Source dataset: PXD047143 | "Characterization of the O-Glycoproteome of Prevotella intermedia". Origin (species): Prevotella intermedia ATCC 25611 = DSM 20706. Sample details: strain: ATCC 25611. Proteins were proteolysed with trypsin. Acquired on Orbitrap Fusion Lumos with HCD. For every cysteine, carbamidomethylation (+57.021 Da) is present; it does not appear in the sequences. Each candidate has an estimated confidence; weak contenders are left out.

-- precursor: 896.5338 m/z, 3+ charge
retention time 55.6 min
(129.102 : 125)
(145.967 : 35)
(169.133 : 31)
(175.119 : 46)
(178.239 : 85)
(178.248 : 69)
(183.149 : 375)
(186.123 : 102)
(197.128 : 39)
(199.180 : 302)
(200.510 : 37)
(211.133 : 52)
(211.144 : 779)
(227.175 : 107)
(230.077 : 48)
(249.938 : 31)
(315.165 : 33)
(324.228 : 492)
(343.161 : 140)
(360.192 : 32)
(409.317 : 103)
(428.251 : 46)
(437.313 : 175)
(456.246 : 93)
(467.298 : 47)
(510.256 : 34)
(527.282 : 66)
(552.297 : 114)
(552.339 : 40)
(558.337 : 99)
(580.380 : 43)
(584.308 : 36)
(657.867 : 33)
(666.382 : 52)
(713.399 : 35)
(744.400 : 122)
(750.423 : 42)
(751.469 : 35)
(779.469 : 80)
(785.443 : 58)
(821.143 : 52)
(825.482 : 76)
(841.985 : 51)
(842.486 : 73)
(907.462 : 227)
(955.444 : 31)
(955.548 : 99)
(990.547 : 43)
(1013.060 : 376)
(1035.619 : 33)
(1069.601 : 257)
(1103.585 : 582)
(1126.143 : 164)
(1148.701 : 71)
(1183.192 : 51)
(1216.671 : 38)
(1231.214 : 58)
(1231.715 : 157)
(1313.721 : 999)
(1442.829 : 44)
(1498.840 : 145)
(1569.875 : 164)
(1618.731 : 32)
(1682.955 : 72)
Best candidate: LIPLIIN[Deamidated]NILAGKPLPVYGEGLNVR
Probability correct: 0.95
Theoretical neutral mass: 2686.5786 Da
Mass error: +0.4 ppm
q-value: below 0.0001
Order not shown by the fragments: N8-I9, G12-K13, P16-V17, G19-E20, G21-V24
Fragment annotation: 175.12 (y1) | 558.34 (y5) | 744.40 (y7) | 907.46 (y8) | 1103.59 (y10) | 552.30 (y10^2+) | 1216.67 (y11) | 1313.72 (y12) | 1498.84 (y14) | 1569.88 (y15) | 785.44 (y15^2+) | 1682.96 (y16) | 841.99 (y16^2+) | 955.55 (y18^2+) | 1013.06 (y19^2+) | 1069.60 (y20^2+) | 1126.14 (y21^2+) | 1231.21 (y23^2+) | 821.14 (y23^3+) | 227.18 (b2) | 324.23 (b3) | 437.31 (b4) | 199.18 (a2) | 409.32 (a4) | 169.13 (PV-28 internal) | 183.15 (IP-28 internal) | 186.12 (GK internal) | 197.13 (PV internal) | 211.14 (IP internal) | 230.08 (N[Deamidated]N internal) | 343.16 (IN[Deamidated]N internal) | 360.19 (PVY internal) | 456.25 (IIN[Deamidated]N internal) | 552.34 (PLIIN[Deamidated] internal) | 666.38 (PLIIN[Deamidated]N internal) | 842.49 (y16^2+ isotope) | 1231.72 (y23^2+ isotope)